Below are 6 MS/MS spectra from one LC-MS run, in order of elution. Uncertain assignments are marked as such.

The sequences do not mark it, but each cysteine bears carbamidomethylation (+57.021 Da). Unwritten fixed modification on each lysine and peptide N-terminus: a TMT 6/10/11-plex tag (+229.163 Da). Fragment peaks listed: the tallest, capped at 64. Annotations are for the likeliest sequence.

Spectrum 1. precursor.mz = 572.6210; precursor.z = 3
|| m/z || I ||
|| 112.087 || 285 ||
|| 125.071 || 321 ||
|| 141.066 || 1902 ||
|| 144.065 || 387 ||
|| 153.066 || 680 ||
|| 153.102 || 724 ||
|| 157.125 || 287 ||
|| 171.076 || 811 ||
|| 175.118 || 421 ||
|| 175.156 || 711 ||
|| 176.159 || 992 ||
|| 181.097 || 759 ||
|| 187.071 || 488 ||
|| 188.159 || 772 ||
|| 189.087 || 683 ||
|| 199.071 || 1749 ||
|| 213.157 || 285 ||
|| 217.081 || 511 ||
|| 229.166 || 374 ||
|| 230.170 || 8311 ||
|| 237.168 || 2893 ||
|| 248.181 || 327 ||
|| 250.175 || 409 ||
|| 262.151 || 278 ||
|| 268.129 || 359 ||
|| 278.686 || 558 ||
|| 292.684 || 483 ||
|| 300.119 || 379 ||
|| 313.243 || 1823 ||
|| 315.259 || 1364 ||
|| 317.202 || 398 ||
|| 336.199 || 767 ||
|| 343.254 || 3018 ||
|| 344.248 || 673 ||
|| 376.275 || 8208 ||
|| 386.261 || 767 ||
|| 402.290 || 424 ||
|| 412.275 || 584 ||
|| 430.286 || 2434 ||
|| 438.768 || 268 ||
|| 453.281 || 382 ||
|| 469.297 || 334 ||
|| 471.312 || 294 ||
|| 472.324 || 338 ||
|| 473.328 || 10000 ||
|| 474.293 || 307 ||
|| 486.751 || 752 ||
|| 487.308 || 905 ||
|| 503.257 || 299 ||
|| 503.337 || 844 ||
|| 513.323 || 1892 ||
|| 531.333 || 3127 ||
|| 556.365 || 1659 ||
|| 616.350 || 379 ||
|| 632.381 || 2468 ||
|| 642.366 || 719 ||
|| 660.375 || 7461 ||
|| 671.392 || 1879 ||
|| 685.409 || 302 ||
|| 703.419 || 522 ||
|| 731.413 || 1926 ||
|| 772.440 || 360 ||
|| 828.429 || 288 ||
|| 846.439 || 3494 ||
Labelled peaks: 376.275 is y1; 473.328 is y2; 237.168 is y2(2+); 343.254 is b1; 430.286 is b2; 531.333 is b3; 660.375 is b4; 731.413 is b5; 846.439 is b6; 556.365 is y3-H3PO4; 278.686 is y3-H3PO4(2+); 671.392 is y4-H3PO4; 336.199 is y4-H3PO4(2+); 772.440 is y5-H3PO4; 412.275 is b2-H2O; 513.323 is b3-H2O; 642.366 is b4-H2O; 828.429 is b6-H2O; 315.259 is a1; 402.290 is a2; 503.337 is a3; 632.381 is a4; 703.419 is a5; 171.076 is int(ST-H2O); 187.071 is int(AD); 189.087 is int(ST); 199.071 is int(DT-H2O); 217.081 is int(DT); 230.170 is tag ion
Candidates:
1) LSTEADTDT[+79.9663]PK, probability 99%
Bonds covered: 8 of 10
From protein: Histone-lysine N-methyltransferase SETD2 (SETD2, Q9BYW2)
Protein's organism: Homo sapiens
Order taken from the database: T7-T9

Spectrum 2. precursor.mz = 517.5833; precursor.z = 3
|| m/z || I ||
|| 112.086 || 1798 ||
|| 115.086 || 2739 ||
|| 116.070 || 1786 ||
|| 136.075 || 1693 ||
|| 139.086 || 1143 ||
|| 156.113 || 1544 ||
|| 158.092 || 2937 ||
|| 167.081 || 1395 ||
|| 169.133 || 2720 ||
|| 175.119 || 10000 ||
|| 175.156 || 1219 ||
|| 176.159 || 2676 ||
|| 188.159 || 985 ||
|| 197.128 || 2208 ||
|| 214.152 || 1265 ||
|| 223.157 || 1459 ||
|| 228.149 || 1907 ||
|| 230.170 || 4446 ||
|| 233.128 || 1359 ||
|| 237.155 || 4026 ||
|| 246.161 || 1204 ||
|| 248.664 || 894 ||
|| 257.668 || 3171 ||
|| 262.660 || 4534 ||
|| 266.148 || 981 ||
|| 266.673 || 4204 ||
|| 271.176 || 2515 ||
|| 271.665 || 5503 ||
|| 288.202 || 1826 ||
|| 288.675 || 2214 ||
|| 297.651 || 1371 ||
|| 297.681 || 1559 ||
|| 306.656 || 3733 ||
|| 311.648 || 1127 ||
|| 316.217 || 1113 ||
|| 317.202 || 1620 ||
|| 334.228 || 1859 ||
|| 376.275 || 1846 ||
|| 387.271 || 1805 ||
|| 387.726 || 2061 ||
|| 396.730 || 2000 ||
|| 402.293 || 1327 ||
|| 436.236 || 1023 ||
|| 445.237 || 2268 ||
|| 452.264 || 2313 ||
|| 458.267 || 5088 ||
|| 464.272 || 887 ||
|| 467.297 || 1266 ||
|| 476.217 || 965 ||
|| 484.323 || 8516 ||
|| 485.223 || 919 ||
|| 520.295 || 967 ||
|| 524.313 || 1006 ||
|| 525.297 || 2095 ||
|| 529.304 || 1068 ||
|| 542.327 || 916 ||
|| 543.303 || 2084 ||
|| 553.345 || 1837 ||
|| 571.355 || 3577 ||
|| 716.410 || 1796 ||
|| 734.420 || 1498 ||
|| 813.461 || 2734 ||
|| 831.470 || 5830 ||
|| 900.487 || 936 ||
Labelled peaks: 175.119 is y1; 288.202 is y2; 387.271 is y3; 484.323 is y4; 317.202 is b1; 237.155 is b2(2+); 158.092 is y1-NH3; 271.176 is y2-NH3; 467.297 is y4-NH3; 553.345 is y5-H3PO4; 716.410 is y6-H3PO4; 813.461 is y7-H3PO4; 228.149 is b2-H2O(2+); 542.327 is b3-H3PO4; 271.665 is b3-H3PO4(2+); 311.648 is b3-H2O(2+); 485.223 is b6-H3PO4(2+); 112.086 is immonium R-NH3; 136.075 is immonium Y; 230.170 is tag ion
Candidates:
1) SRS[+79.9663]PYS[+79.9663]PVLR, probability 55%
2) S[+79.9663]RS[+79.9663]PYSPVLR, probability 35%
3) S[+79.9663]RSPYS[+79.9663]PVLR, probability 5%
Too few site-determining ions to place the modification firmly.
From protein: Cyclin-dependent kinase 13 (CDK13, Q14004)
Protein's organism: Homo sapiens

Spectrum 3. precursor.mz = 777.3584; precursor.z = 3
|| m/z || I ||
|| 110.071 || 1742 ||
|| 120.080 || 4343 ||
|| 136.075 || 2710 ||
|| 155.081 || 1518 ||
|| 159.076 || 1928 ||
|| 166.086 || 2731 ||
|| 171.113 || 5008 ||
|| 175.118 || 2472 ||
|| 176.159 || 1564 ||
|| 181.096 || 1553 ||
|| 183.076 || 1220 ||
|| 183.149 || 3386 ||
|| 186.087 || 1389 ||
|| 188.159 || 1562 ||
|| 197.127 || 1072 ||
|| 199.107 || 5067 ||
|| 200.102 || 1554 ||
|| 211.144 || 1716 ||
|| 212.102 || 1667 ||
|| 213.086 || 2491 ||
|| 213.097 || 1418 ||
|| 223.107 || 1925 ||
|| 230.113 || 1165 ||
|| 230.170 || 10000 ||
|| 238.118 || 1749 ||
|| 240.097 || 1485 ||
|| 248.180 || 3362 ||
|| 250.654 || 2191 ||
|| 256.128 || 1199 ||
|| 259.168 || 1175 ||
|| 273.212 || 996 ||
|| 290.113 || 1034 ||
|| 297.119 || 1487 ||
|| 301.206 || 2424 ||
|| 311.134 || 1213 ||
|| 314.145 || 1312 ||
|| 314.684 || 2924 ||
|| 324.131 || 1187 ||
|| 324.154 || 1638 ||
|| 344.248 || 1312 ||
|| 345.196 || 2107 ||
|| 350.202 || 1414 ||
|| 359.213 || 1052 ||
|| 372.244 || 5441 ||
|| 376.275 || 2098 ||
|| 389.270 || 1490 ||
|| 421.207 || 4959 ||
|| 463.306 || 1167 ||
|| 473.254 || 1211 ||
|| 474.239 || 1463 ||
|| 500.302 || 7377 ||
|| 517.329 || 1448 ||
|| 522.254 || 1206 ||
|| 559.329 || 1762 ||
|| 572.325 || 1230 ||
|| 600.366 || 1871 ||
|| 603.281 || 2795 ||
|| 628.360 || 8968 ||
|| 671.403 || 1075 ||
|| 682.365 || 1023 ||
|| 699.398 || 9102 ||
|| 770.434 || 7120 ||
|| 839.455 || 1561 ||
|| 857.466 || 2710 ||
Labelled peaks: 166.086 is y1; 223.107 is y2; 324.154 is y3; 421.207 is y4; 522.254 is y5; 301.206 is b1; 372.244 is b2; 500.302 is b3; 628.360 is b4; 699.398 is b5; 770.434 is b6; 857.466 is b7; 682.365 is b5-NH3; 839.455 is b7-H2O; 273.212 is a1; 344.248 is a2; 600.366 is a4; 671.403 is a5; 159.076 is int(AS); 171.113 is int(TP-CO); 181.096 is int(TP-H2O); 186.087 is int(GQ); 199.107 is int(TP); 200.102 is int(AQ); 212.102 is int(QT-H2O); 230.113 is int(QT); 238.118 is int(PTG-H2O); 256.128 is int(PTG); 314.145 is int(QGQ); 120.080 is immonium F; 230.170 is tag ion
Candidates:
1) AAQQAASS[+79.9663]SGQGQQAQTPTGF, probability 50%
2) AAQQAASSS[+79.9663]GQGQQAQTPTGF, probability 45%
3) AAQQAASSSGQGQQAQT[+79.9663]PTGF, probability 5%
Too few site-determining ions to place the modification firmly.
From protein: Isoform 3 of Casein kinase I isoform alpha (CSNK1A1, P48729-3)
Protein's organism: Homo sapiens

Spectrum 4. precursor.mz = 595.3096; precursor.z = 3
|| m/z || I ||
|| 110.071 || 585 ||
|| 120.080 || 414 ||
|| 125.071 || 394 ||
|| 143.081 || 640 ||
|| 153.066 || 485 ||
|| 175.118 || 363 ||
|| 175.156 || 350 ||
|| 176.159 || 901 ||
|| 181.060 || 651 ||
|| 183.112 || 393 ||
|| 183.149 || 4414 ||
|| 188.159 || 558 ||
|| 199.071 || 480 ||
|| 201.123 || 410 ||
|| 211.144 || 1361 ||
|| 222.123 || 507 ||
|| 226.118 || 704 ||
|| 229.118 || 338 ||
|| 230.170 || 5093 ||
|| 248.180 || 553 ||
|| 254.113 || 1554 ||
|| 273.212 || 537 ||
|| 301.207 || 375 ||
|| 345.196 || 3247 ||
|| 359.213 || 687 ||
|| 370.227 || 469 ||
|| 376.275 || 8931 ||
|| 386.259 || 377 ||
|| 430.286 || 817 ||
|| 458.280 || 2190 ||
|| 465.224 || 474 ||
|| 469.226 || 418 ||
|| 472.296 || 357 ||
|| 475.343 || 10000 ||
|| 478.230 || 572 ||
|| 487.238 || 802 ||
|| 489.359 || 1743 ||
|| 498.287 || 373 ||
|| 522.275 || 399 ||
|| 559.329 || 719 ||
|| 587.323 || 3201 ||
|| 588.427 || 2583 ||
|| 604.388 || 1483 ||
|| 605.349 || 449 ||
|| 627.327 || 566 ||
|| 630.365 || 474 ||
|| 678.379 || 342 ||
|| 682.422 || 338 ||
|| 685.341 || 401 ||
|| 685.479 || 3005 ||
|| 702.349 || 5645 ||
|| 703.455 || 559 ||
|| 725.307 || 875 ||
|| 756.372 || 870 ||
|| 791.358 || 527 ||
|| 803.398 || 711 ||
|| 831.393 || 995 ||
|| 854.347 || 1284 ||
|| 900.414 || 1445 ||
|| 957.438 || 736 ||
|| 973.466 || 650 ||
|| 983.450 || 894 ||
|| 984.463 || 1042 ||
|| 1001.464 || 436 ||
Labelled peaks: 376.275 is y1; 475.343 is y2; 588.427 is y3; 685.479 is y4; 345.196 is b1; 458.280 is b2; 587.323 is b3; 702.349 is b4; 831.393 is b5; 900.414 is b6-H3PO4; 1001.464 is b7-H3PO4; 430.286 is a2; 559.329 is a3; 803.398 is a5; 183.149 is int(PI-CO); 211.144 is int(PI); 230.170 is tag ion
Candidates:
1) DLEDES[+79.9663]TPIVK, probability 50%
2) DLEDEST[+79.9663]PIVK, probability 50%
Too few site-determining ions to place the modification firmly.
From protein: Endoplasmic reticulum transmembrane helix translocase (ATP13A1, Q9HD20)
Protein's organism: Homo sapiens

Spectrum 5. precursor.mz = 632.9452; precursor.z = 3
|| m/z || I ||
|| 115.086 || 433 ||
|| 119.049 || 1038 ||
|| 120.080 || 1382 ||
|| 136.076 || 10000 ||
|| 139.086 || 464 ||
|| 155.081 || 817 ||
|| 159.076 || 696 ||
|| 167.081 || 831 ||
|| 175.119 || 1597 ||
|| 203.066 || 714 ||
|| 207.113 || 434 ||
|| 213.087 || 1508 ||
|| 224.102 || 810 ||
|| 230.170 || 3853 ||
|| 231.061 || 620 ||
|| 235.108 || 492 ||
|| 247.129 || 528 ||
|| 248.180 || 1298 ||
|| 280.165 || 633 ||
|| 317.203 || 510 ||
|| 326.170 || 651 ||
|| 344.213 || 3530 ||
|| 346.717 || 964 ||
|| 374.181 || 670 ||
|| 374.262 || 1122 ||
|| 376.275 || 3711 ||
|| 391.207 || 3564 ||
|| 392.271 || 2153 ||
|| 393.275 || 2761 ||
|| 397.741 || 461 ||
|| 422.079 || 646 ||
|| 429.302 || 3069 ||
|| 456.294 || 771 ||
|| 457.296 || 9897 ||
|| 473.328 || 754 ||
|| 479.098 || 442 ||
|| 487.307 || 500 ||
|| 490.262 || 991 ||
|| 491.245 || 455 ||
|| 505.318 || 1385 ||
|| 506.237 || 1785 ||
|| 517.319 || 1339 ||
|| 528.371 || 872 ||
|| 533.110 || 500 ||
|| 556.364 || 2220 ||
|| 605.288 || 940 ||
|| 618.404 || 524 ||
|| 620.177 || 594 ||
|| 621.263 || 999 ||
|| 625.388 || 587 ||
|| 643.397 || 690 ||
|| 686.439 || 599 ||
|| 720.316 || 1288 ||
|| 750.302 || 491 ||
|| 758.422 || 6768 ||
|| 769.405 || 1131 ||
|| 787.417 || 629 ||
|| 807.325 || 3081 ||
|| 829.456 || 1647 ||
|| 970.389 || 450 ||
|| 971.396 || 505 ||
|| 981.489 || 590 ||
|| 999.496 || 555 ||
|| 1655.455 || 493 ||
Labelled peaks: 175.119 is y1; 344.213 is b2; 457.296 is b3; 556.364 is b4; 643.397 is b5; 758.422 is b6; 829.456 is b7; 391.207 is y3-H3PO4; 506.237 is y4-H3PO4; 621.263 is y5-H3PO4; 750.302 is y6-H3PO4; 807.325 is y7-H3PO4; 970.389 is y8-H3PO4; 625.388 is b5-H2O; 429.302 is a3; 528.371 is a4; 203.066 is int(SD); 207.113 is int(AY-CO); 231.061 is int(DD); 235.108 is int(AY); 120.080 is immonium F; 136.076 is immonium Y; 230.170 is tag ion; 971.396 is y8-H3PO4 13C
Candidates:
1) GGLVSDAYGEDDFS[+79.9663]R, probability 99%
Bonds covered: 7 of 14
From protein: SAP30-binding protein (SAP30BP, Q9UHR5)
Protein's organism: Homo sapiens
Order taken from the database: G1-G2, Y8-S14

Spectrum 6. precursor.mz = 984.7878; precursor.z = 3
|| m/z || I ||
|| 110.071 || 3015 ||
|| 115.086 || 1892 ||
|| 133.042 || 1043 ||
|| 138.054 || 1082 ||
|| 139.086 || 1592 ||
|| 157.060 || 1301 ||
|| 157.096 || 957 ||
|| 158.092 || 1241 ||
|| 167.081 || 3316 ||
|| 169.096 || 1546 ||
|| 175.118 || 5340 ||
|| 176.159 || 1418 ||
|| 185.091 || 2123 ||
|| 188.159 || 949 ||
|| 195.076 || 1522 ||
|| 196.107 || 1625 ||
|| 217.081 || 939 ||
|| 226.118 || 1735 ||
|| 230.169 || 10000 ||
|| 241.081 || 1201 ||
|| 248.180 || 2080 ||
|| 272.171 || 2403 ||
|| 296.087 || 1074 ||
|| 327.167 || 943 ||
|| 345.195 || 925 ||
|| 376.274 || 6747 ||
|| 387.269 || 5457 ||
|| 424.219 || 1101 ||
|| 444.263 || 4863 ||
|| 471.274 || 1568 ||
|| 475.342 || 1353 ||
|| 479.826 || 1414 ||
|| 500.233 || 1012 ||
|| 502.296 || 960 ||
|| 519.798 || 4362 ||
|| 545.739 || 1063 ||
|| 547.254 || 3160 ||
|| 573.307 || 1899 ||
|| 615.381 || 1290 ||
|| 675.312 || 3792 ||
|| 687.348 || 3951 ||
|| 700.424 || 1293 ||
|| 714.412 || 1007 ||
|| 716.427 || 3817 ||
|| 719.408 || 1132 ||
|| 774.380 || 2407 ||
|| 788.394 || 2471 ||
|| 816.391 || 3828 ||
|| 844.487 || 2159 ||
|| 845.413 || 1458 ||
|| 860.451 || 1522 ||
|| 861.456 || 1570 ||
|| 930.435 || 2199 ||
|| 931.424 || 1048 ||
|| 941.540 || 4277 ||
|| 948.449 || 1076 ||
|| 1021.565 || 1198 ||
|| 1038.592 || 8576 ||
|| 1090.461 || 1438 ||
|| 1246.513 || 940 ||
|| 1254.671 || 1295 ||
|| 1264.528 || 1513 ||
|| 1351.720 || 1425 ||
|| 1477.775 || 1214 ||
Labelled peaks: 175.118 is y1; 387.269 is y3; 502.296 is y4; 615.381 is y5; 716.427 is y6; 844.487 is y7; 941.540 is y8; 471.274 is y8(2+); 1038.592 is y9; 519.798 is y9(2+); 1254.671 is y11; 1351.720 is y12; 444.263 is b2; 573.307 is b3; 687.348 is b4; 816.391 is b5; 930.435 is b6; 1090.461 is b7; 1264.528 is b9; 158.092 is y1-NH3; 1021.565 is y9-NH3; 1246.513 is b9-H2O; 788.394 is a5; 157.096 is int(PS-CO); 167.081 is int(PS-H2O); 185.091 is int(PS); 217.081 is int(SE); 226.118 is int(PQ); 327.167 is int(PQT); 424.219 is int(PPQT); 133.042 is immonium C(cam); 230.169 is tag ion
Candidates:
1) VDENENCSSLGS[+79.9663]PSEPPQTLDLVR, probability 98%
Bonds covered: 17 of 23
From protein: Regulation of nuclear pre-mRNA domain-containing protein 1A (RPRD1A, Q96P16)
Protein's organism: Homo sapiens
Order taken from the database: V1-D2, L10-S12, S14-E15, L22-V23

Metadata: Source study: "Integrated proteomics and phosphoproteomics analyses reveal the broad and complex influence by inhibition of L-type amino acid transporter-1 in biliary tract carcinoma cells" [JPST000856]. Sample from Homo sapiens. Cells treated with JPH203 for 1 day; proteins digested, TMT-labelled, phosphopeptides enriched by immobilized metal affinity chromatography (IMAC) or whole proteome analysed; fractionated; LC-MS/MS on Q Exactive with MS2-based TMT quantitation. Experimental condition: strain: KKU-213; material: biliary tract cancer cells; extract: IMAC phosphopeptide enrichment. The proteins had been digested by trypsin. Recorded on Q Exactive.